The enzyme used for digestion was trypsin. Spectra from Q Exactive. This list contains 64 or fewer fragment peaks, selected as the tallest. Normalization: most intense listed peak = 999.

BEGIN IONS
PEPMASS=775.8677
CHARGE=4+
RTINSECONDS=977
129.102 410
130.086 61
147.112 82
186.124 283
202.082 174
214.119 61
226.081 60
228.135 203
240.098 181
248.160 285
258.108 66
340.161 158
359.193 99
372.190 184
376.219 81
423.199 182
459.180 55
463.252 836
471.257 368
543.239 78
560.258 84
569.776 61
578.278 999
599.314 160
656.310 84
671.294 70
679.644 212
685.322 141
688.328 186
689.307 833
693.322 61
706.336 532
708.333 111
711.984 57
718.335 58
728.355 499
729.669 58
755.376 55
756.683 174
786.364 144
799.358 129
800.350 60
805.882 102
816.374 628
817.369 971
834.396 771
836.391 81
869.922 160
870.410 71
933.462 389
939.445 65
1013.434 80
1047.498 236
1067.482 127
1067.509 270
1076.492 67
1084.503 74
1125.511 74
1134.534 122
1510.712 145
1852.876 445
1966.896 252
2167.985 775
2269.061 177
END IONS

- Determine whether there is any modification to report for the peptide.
  No, none.

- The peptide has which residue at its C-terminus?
  Lysine, i.e. K.

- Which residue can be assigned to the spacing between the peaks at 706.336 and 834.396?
  Peak-to-peak difference 128.060; matches glutamine (Q), residue mass 128.059.

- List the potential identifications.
  * GKGEVQEPNQANKETQNNSNVQQDSQTK, very strong

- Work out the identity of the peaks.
  m/z 147.112: y1 +K
m/z 248.160: y2 +T
m/z 376.219: y3 +Q
m/z 463.252: y4 +S
m/z 578.278: y5 +D
m/z 706.336: y6 +Q
m/z 834.396: y7 +Q
m/z 933.462: y8 +V
m/z 1047.498: y9 +N
m/z 1134.534: y10 +S
m/z 186.124: b2 +GK
m/z 372.190: b4 +GE
m/z 471.257: b5 +V
m/z 599.314: b6 +Q
m/z 728.355: b7 +E
m/z 939.445: b9 +PN
m/z 1067.509: b10 +Q
m/z 569.776: b11(2+) +A
m/z 755.376: b14(2+) +NKE
m/z 805.882: b15(2+) +T
m/z 869.922: b16(2+) +Q
m/z 1852.876: b17 +N
m/z 1966.896: b18 +N
m/z 656.310: b18(3+)
m/z 685.322: b19(3+) +S
m/z 2167.985: b20 +N
m/z 1084.503: b20(2+)
m/z 129.102: y1-H2O
m/z 130.086: y1-NH3
m/z 359.193: y3-NH3
m/z 560.258: y5-H2O
m/z 688.328: y6-H2O
m/z 689.307: y6-NH3
m/z 816.374: y7-H2O
m/z 817.369: y7-NH3
m/z 1125.511: b21-NH3(2+)
m/z 202.082: NS internal
m/z 214.119: NV internal
m/z 228.135: VQ internal
m/z 240.098: QE-H2O internal
m/z 258.108: QE internal
m/z 340.161: PNQ internal
m/z 459.180: QQDS internal